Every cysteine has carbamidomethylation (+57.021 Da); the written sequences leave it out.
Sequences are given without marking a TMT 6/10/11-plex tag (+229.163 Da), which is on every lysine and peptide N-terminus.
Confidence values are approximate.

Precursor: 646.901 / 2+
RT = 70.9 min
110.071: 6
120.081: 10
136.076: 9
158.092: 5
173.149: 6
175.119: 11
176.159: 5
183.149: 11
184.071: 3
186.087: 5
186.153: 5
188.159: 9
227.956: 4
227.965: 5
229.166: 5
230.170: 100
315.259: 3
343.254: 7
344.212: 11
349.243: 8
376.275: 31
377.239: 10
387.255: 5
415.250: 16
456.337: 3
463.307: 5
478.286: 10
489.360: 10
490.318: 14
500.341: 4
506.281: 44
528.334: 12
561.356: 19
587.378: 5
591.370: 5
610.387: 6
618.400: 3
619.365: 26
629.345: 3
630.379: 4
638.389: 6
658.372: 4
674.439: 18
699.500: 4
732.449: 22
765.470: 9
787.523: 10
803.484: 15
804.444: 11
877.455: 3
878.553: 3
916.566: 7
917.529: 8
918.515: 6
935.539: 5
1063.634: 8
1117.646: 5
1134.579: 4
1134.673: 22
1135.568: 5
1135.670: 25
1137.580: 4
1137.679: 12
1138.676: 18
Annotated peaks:
376.275  y1 +K
490.318  y2 +N
561.356  y3 +A
674.439  y4 +L
787.523  y5 +I
916.566  y6 +E
377.239  b1 +F
506.281  b2 +E
619.365  b3 +I
732.449  b4 +L
803.484  b5 +A
917.529  b6 +N
349.243  a1
478.286  a2
591.370  a3
638.389  parent-NH3(2+)
120.081  imm(F)
230.170  tag ion
Ranked matches:
  FEILANK	almost certain
Calculated monoisotopic mass: 1291.7906 Da
Share of listed intensity explained: 52%
Cleavages seen: 6 of 6
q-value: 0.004
From protein: AT14148p (Sccpdh1, Q9VN86)
Residues: 424-430
Taxon: Drosophila melanogaster
Order not shown by the fragments: none

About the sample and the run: The material is from Drosophila melanogaster. Sample conditions: material: embryos; time: 18-24 h after egg laying; extract: anti-HA immunoprecipitation; mixed conditions: BRWD3-HA IP and Oregon-R control IP, 3 replicates each. Protease: trypsin. The spectra come from Orbitrap Fusion, and fragmentation was by HCD.